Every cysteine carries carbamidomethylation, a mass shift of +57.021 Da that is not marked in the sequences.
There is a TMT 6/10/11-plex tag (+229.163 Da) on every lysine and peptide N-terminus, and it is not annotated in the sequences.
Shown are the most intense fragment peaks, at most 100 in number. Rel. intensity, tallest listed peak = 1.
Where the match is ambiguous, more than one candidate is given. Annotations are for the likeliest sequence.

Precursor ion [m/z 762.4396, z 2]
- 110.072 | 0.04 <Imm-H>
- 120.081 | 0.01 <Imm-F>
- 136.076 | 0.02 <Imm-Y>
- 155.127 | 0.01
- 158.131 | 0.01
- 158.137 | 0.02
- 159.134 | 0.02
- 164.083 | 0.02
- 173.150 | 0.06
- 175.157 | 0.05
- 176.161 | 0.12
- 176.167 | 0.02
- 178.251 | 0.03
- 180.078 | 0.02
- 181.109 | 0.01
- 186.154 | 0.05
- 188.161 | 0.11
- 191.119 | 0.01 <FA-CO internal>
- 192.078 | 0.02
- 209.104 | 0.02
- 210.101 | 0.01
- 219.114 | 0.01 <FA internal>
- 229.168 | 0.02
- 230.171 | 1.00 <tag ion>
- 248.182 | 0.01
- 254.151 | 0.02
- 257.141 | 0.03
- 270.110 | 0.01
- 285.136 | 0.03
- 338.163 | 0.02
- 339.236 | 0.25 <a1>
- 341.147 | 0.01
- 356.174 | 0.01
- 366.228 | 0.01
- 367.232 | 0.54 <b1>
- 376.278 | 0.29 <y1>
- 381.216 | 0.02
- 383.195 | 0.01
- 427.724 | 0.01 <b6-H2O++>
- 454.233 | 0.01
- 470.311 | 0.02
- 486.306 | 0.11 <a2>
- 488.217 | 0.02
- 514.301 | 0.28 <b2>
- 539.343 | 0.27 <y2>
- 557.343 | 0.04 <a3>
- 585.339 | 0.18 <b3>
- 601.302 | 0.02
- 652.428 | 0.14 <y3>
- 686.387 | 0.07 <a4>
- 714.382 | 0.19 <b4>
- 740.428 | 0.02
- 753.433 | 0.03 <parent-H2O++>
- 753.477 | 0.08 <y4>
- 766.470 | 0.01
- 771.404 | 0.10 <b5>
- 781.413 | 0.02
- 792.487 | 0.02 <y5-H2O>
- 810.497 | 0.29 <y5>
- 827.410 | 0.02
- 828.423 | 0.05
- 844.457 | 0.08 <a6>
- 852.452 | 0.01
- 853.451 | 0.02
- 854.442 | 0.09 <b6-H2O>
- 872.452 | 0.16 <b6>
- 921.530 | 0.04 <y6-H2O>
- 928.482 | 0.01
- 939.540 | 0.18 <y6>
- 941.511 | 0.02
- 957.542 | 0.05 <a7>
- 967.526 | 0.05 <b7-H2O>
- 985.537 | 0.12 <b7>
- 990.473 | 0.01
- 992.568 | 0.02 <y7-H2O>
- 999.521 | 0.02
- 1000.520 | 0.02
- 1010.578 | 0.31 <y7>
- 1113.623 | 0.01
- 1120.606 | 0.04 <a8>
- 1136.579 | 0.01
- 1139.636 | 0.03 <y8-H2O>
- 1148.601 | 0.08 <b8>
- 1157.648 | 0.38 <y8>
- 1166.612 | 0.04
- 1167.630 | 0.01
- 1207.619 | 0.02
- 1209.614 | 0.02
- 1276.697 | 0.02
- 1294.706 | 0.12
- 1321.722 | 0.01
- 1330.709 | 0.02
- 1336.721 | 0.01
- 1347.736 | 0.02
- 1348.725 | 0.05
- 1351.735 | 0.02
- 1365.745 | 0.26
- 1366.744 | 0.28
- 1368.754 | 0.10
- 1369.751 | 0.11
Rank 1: HFAEGTLYK
Confidence in the match: secure, 99%
Calculated mass: 1522.8550 Da | Cleavages seen: 8 of 8 | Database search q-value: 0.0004 | Protein match: Glutamyl-tRNA(Gln) amidotransferase subunit A (gatA, B8FP46) | Taxon: Desulfitobacterium hafniense

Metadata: organism=Desulfitobacterium hafniense DCB-2. Sample conditions: strain: DCB-2; material: cells; extract: OFF-Gel peptide fraction; fraction: 09. The protease used was trypsin. Fragment spectra were generated by HCD and measured on Orbitrap Fusion Lumos.